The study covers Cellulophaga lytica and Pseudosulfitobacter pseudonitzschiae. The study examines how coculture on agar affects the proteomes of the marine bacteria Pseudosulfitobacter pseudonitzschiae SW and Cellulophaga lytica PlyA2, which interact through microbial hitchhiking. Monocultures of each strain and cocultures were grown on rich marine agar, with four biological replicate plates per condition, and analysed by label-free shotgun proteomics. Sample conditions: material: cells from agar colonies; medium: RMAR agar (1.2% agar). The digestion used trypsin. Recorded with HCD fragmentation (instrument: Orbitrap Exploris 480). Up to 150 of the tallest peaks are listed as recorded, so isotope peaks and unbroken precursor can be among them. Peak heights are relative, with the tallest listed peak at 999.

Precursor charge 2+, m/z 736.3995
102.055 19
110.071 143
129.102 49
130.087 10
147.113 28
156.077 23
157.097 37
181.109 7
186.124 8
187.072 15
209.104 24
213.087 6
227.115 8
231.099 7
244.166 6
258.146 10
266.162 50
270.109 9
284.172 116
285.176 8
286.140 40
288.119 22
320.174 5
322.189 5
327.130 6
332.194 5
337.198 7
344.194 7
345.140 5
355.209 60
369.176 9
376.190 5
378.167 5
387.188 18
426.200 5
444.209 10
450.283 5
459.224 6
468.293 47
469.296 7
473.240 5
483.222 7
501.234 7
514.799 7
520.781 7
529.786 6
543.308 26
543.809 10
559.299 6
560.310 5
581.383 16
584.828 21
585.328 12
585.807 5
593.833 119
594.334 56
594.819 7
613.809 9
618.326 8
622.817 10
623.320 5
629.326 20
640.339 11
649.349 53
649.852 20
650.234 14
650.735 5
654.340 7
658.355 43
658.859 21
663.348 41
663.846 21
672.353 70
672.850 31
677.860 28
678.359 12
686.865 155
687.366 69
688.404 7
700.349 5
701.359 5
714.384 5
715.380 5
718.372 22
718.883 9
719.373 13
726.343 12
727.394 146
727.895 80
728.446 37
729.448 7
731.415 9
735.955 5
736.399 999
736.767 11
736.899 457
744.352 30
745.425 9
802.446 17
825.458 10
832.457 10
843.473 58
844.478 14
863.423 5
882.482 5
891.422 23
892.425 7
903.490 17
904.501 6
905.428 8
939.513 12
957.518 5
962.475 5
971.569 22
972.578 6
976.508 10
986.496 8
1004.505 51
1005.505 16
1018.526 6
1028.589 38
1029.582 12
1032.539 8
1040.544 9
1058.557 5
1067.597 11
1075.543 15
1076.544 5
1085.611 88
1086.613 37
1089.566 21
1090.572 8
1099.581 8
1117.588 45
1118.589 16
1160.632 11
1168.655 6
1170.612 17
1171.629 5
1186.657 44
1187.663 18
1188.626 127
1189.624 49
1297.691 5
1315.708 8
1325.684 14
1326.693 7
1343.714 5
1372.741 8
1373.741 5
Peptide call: VGETGGKDFILAHK
Confidence: high
Chemical formula: C66H106N18O20; Calculated mass: 1470.7831 Da; Matched intensity: 88%; Bonds covered: 13 of 13; Protein match: L-glutamate gamma-semialdehyde dehydrogenase (Celly_0635, F0RB68); Taxon: Cellulophaga lytica; Precursor neutral mass: 1470.784 Da; Peptide ends: one end was not made by the enzyme; Residues the ladder does not order: none
Fragment matches:
102.055 imm E
110.071 imm H
129.102 a(2)
130.087 y(1)-NH3
147.113 y(1)
157.097 b(2)
181.109 int AH-CO
186.124 int GK
187.072 int GE
209.104 int AH
213.087 int ET-H2O
231.099 int ET
258.146 a(3)
266.162 y(2)-H2O
270.109 int GET-H2O
284.172 y(2)
285.176 y(2) iso1
286.140 b(3)
288.119 int GET
322.189 int LAH
337.198 y(3)-H2O
344.194 int TGGK
345.140 int GETG
355.209 y(3)
369.176 b(4)-H2O
376.190 int DFI
387.188 b(4)
426.200 b(5)-H2O
444.209 b(5)
450.283 y(4)-H2O
468.293 y(4)
469.296 y(4) iso1
483.222 b(6)-H2O
501.234 b(6)
514.799 y(9)++
543.308 y(10)++
543.809 y(10)++ iso1
559.299 b(11)++
581.383 y(5)
584.828 y(11)-H2O++
585.328 y(11)-H2O++ iso1
585.807 b(12)-H2O++
593.833 y(11)++
594.334 y(11)++ iso1
594.819 b(12)++
629.326 b(7)
649.349 y(12)-H2O++
649.852 y(12)-H2O++ iso1
654.340 b(13)-H2O++
658.355 y(12)++
658.859 y(12)++ iso1
663.348 b(13)++
663.846 b(13)++ iso1
677.860 y(13)-H2O++
678.359 y(13)-H2O++ iso1
686.865 y(13)++
687.366 y(13)++ iso1
726.343 b(8)-H2O
727.394 prec-H2O++
727.895 prec-H2O++ iso1
728.446 y(6)
729.448 y(6) iso1
736.399 prec++
736.899 prec++ iso1
744.352 b(8)
825.458 y(7)-H2O
843.473 y(7)
844.478 y(7) iso1
863.423 a(9)
891.422 b(9)
892.425 b(9) iso1
971.569 y(8)
972.578 y(8) iso1
976.508 a(10)
986.496 b(10)-H2O
1004.505 b(10)
1005.505 b(10) iso1
1028.589 y(9)
1067.597 y(10)-H2O
1085.611 y(10)
1086.613 y(10) iso1
1099.581 b(11)-H2O
1117.588 b(11)
1118.589 b(11) iso1
1160.632 a(12)
1168.655 y(11)-H2O
1170.612 b(12)-H2O
1186.657 y(11)
1187.663 y(11) iso1
1188.626 b(12)
1189.624 b(12) iso1
1297.691 y(12)-H2O
1315.708 y(12)
1325.684 b(13)
1326.693 b(13) iso1